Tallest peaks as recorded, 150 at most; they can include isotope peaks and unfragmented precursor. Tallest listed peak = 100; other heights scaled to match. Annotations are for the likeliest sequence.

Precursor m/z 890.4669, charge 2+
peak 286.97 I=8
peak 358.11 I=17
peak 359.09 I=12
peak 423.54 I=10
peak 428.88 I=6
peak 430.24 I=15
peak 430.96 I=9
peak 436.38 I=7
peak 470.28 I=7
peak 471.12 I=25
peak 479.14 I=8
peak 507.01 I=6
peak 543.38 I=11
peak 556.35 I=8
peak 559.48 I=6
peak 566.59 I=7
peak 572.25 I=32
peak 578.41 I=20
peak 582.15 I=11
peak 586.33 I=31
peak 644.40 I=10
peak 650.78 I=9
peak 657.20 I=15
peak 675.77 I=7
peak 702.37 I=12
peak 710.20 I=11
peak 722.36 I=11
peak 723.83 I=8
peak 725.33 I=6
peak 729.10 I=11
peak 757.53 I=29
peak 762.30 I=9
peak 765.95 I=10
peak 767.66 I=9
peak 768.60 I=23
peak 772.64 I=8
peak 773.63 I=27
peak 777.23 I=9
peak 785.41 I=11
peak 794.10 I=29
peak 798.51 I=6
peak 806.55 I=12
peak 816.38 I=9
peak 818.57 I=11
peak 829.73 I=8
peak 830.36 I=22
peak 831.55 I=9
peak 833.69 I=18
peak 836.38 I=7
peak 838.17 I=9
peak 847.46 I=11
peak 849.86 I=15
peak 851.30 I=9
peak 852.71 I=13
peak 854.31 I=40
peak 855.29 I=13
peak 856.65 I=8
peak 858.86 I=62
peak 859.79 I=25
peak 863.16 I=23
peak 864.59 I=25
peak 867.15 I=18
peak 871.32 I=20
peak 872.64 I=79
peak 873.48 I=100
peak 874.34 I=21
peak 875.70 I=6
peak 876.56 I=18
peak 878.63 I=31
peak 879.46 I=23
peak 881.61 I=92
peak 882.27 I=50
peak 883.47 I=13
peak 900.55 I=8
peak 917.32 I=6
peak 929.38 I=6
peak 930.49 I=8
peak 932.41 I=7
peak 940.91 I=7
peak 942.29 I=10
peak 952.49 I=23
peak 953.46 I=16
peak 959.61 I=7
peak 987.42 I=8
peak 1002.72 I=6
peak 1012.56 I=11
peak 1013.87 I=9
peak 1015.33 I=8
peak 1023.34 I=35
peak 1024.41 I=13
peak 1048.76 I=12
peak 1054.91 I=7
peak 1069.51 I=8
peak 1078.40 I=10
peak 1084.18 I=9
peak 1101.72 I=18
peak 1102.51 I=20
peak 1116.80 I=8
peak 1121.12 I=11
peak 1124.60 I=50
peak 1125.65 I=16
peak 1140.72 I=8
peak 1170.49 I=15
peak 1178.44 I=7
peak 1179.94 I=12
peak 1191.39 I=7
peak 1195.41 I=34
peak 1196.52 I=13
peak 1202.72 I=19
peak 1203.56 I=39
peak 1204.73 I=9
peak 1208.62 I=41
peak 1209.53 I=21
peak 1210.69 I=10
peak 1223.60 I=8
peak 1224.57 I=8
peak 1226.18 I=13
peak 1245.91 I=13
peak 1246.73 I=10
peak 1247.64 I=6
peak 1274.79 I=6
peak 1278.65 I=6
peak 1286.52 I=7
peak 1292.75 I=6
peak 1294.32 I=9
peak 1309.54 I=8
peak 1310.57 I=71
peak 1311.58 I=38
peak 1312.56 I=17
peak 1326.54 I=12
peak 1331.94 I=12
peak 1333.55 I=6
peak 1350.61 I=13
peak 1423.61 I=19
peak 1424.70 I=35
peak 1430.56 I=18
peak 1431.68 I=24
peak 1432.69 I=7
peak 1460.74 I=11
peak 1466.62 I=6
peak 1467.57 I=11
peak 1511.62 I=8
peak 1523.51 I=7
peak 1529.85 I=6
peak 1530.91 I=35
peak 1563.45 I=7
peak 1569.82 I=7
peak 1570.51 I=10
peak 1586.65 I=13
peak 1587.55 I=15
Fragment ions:
| m/z | ion |
|---|---|
| 572.25 | y5 |
| 929.38 | y8 |
| 1101.72 | y10 |
| 1202.72 | y11 |
| 1430.56 | y13 |
| 1529.85 | y14 |
| 578.41 | b5 |
| 851.30 | b8 |
| 1208.62 | b11 |
| 798.51 | y7-NH3 |
| 1511.62 | y14-H2O |
| 762.30 | b7-H2O |
| 881.61 | prec-H2O++ |
| 882.27 | prec-NH3++ |
| 1209.53 | b11 iso1 |
Peptide: HLVVETTANQDPLTNK
Posterior probability: 90%
Other candidates: nothing close
Explained intensity: 14%
Bond coverage: 6 of 15
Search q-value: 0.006

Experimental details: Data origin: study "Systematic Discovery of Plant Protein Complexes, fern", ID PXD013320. The specimen is from Ceratopteris richardii. Conditions of this sample: run type: fraction series; material: frond extract; extract: native extract, size exclusion chromatography. The digesting enzyme was trypsin. Data acquired on Orbitrap Fusion. Fragment tolerance: 0.5 m/z.